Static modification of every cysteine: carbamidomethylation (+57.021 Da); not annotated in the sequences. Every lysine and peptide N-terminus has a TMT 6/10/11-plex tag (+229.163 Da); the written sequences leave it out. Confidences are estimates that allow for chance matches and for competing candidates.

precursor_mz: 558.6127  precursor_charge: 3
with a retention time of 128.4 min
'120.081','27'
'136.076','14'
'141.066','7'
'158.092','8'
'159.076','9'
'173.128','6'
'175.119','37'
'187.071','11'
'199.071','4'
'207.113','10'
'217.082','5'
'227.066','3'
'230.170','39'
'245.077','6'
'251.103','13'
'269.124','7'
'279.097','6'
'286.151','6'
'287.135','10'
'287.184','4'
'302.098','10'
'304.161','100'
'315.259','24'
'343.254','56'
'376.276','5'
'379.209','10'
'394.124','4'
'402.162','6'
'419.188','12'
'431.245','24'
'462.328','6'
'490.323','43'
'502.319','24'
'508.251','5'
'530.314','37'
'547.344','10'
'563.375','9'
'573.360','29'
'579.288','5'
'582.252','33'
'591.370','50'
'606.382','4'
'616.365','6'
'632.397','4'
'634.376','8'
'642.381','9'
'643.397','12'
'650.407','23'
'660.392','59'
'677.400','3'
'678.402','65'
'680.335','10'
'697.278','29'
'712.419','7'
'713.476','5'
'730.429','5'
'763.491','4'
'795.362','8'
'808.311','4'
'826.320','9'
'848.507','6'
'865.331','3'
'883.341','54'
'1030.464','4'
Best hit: IFTSIGEDYDER (very strong)
Modifications: only the fixed ones; Elemental formula: C71[13C]4H113N16[15N]O26; Theoretical neutral mass: 1672.8147 Da; Matched intensity: 77%; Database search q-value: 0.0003; Organism: Sus scrofa
Assigned peaks: 120.081 imm. F, 136.076 imm. Y, 158.092 y1-NH3+, 159.076 int(GE-CO), 175.119 y1+, 187.071 int(GE), 217.082 int(ED-CO), 227.066 int(ED-H2O), 230.170 intact tag, 245.077 int(ED), 251.103 int(DY-CO), 279.097 int(DY), 286.151 y2-H2O+, 287.135 y2-NH3+, 302.098 int(GED), 304.161 y2+, 315.259 a1+, 343.254 b1+, 394.124 int(DYD), 402.162 y3-NH3+, 419.188 y3+, 462.328 a2+, 490.323 b2+, 563.375 a3+, 573.360 b3-H2O+, 582.252 y4+, 591.370 b3+, 650.407 a4+, 660.392 b4-H2O+, 678.402 b4+, 697.278 y5+, 808.311 y6-H2O+, 826.320 y6+, 848.507 b6+, 865.331 y7-H2O+, 883.341 y7+
Probable co-eluting peptide: GSGVLSFDTAEGFR/3 at m/z 557.96, with 379.209 y3+, 431.245 b3+, 508.251 y4+, 530.314 b4+, 579.288 y5+, 643.397 b5+, 680.335 y6+, 730.429 b6+, 795.362 y7+

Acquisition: Sample source (organism): Sus scrofa domesticus. Recorded for this sample: material: lung tissue; tmt mix: control and hydrogen sulfide inhalation lung samples; fraction: fraction 4. Cleaved with trypsin. Spectra were recorded on Orbitrap Fusion Lumos using HCD fragmentation.